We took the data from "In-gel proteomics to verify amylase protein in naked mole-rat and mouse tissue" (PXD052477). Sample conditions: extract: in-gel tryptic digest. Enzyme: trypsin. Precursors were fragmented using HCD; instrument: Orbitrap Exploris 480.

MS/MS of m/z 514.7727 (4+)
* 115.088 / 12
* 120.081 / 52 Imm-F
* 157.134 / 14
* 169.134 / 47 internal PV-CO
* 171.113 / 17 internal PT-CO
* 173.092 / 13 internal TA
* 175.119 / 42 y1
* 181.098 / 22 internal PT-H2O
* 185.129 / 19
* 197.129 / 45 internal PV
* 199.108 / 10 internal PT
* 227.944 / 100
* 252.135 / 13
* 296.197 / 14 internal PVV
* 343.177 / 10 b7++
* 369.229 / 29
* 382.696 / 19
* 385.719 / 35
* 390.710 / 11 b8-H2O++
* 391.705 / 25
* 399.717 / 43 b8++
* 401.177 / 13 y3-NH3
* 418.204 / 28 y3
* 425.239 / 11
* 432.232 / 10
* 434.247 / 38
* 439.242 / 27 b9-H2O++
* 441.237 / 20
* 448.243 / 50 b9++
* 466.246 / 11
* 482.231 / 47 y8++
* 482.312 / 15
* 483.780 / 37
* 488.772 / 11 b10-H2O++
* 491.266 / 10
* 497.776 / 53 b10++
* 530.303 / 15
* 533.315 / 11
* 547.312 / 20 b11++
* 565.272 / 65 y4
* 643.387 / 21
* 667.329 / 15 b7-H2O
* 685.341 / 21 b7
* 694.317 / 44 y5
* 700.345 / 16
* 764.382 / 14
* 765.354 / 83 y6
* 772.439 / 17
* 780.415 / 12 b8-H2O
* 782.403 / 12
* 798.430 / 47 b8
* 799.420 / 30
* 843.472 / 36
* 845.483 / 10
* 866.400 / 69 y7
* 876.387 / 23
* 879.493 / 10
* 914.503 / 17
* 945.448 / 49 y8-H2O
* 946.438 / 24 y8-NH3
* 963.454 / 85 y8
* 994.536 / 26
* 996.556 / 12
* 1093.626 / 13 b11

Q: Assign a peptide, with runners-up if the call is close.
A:
#1 FGKHGGTIPVVPTAEFQDR [very high, 99%]

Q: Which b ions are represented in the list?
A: b7, b8, b9, b10 and b11.